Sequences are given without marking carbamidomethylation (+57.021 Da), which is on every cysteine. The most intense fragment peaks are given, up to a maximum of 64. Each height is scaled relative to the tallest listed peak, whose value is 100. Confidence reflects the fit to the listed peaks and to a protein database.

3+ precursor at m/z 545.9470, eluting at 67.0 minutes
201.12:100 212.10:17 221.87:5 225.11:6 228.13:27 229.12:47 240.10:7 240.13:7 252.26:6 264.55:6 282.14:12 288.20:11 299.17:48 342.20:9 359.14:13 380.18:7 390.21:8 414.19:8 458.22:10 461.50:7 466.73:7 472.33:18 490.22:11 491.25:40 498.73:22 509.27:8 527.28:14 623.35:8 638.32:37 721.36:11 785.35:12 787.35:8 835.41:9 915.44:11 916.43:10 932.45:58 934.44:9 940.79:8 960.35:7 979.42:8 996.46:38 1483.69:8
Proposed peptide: DLLNALPNM(ox)FTNTR
Probability correct: 0.99
Chemical formula: C70H114N20O23S
Calculated mass: 1634.8086 Da
Cleavages seen: 8 of 13
Order taken from the database: D1-L2, N4-A5, P7-N8, N12-R14
Marked peaks:
* 201.12 = a(2)+
* 932.45 = y(8)-CH4SO+
* 299.17 = internal-LNA
* 229.12 = b(2)+
* 491.25 = y(4)+
* 996.46 = y(8)+
* 638.32 = y(5)+
* 228.13 = internal-LN
* 498.73 = y(8)++
* 212.10 = internal-PN
* 527.28 = b(5)+
* 359.14 = internal-PNM(ox)
* 785.35 = y(6)+
* 721.36 = y(6)-CH4SO+
* 490.22 = y(8)-NH3++
* 342.20 = b(3)+
* 390.21 = y(3)+
* 979.42 = y(8)-NH3+
* 623.35 = b(6)-NH3+
* 509.27 = b(5)-H2O+
* 466.73 = y(8)-CH4SO++

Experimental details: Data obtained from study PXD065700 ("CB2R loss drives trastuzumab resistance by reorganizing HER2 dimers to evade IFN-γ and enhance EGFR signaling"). The sample was taken from Homo sapiens. HEK293T cells stably expressing HER2, HA-tagged CB2R, or both, and wild-type cells, were used in co-immunoprecipitation proteomics to find proteins that interact with each receptor alone or with the HER2-CB2R heterodimer. The work belongs to a study of how CB2R loss drives trastuzumab resistance in HER2+ breast cancer. Cell lysis in GST buffer, co-immunoprecipitation (G-Sepharose or anti-HA beads), SDS-PAGE, in-gel trypsin digestion; nano Easy-nLC 1000 C18, 102-min gradient, Q Exactive DDA top 15; Mascot/Proteome Discoverer search. The sample: strain: HEK293T; material: cells; genotype: wild type. Enzymatic digestion was performed using trypsin. The mass spectrometer used was Q Exactive, with HCD as the fragmentation method.